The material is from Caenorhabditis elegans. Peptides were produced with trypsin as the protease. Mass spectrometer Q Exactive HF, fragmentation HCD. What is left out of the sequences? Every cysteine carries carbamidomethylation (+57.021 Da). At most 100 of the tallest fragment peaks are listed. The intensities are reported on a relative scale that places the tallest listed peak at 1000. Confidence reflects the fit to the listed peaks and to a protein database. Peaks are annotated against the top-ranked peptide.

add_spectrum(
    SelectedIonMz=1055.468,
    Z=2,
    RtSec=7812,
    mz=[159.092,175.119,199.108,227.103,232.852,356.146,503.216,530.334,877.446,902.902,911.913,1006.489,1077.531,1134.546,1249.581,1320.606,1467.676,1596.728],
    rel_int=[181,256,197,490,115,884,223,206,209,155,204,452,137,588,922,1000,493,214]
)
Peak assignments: 175.119 y1 +R, 530.334 y4 +ELL, 877.446 y7 +TMD, 1006.489 y8 +E, 1077.531 y9 +A, 1134.546 y10 +G, 1249.581 y11 +D, 1320.606 y12 +A, 1467.676 y13 +F, 1596.728 y14 +E, 911.913 y16^2 +PE, 902.902 y16-18^2, 199.108 internal PE-28, 227.103 internal PE, 356.146 internal PEE, 503.216 internal PEEF
Peptide call: EASPEEFADGAETMDELLR
Estimated confidence: 99%
PTMs: none; Calculated monoisotopic mass: 2108.9208 Da; Share of listed intensity explained: 96%; Cleavages seen: 11 of 18; Measured neutral mass: 2108.921 Da; Residues the ladder does not order: E1-S3, P4-E5, T13-D15, E16-L18